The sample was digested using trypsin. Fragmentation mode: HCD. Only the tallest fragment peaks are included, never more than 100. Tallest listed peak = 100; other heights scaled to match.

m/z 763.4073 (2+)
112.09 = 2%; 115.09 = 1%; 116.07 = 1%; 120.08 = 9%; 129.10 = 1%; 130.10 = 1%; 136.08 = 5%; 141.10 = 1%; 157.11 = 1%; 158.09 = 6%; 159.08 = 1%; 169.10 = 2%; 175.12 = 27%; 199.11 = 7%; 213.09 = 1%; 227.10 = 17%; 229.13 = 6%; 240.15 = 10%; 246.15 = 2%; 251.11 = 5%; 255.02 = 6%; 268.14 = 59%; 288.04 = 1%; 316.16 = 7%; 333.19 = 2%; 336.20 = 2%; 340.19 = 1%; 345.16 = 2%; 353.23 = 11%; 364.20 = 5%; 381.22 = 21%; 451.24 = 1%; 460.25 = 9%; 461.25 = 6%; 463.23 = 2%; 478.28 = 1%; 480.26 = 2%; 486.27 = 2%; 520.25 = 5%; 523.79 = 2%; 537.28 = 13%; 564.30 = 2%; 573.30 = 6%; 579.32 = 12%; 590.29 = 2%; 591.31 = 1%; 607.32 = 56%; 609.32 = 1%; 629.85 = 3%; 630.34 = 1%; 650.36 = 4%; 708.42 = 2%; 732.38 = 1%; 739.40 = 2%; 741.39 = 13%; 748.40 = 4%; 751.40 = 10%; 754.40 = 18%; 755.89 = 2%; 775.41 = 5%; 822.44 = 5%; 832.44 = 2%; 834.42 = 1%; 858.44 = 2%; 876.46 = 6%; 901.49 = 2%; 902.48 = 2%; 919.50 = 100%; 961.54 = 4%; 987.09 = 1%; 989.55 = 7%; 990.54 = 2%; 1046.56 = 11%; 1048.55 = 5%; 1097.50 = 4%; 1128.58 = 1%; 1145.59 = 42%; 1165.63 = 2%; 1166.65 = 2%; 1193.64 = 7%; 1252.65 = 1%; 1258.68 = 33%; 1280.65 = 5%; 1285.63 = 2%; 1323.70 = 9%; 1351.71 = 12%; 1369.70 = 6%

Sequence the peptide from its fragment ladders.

The precursor is at m/z 763.4073, its charge is 2+, and its neutral mass is 1524.800 Da.

y series, reading in from the C-terminus, initial value water plus a proton (19.018):
y1 175.12: +156.10 = R
y2 246.15: +71.03 = A
y3 333.19: +87.04 = S
y4 480.26: +147.07 = F
y5 537.28: +57.02 = G
y6 650.36: +113.08 = L/I
y7 751.40: +101.04 = T
y8 822.44: +71.04 = A
y9 919.50: +97.06 = P
y10 1048.55: +129.05 = E
y11 1145.59: +97.04 = P
y12 1258.68: +113.09 = L/I
Step from the final y ion to the whole peptide (MH+): 267.13 = residues not identified by this step

b series | from N-terminus | start H+ (1.007):
b 268.14: +267.13 = residues not identified by this step
b 381.22: +113.08 = L/I
b 478.28: +97.06 = P
b 607.32: +129.04 = E
b 775.41: +168.09 = a gap (could be A + P, in either order)
b 876.46: +101.05 = T
b 989.55: +113.09 = L/I
b 1046.56: +57.01 = G
b 1193.64: +147.08 = F
b 1351.71: +158.07 = a gap (could be A + S, or G + T, in either order)
Last b ion to whole peptide (MH+, less water): 156.09 = R

The steps fix <gap 267.13>LPEPATLGFSAR, where a mass stands for residues that they leave open. Each L may be isoleucine.

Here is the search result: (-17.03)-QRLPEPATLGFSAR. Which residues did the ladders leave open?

267.13 Da is (-17.03)-QR, whose residues add up to 267.133.
Peptide mass: 1524.805 Da (calculated).

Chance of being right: 0.99
Peak labels:
175.12 y1
246.15 y2
333.19 y3
480.26 y4
537.28 y5
650.36 y6
751.40 y7
822.44 y8
919.50 y9
460.25 y9++
1048.55 y10
1145.59 y11
573.30 y11++
1258.68 y12
629.85 y12++
268.14 b2
381.22 b3
478.28 b4
607.32 b5
775.41 b7
876.46 b8
989.55 b9
1046.56 b10
523.79 b10++
1193.64 b11
1280.65 b12
1351.71 b13
157.11 y1-H2O
158.09 y1-NH3
229.13 y2-NH3
316.16 y3-NH3
463.23 y4-NH3
520.25 y5-NH3
901.49 y9-H2O
902.48 y9-NH3
451.24 y9-H2O++
1128.58 y11-NH3
564.30 y11-H2O++
251.11 b2-NH3
364.20 b3-NH3
461.25 b4-NH3
590.29 b5-NH3
858.44 b8-H2O
486.27 b9-H2O++
240.15 a2
353.23 a3
579.32 a5
961.54 a9
1165.63 a11
1323.70 a13
754.40 precursor-H2O++
141.10 internal PA-CO
159.08 internal SA
169.10 internal PA
199.11 internal PE-CO
227.10 internal PE
340.19 internal LPE
112.09 immonium R-NH3
120.08 immonium F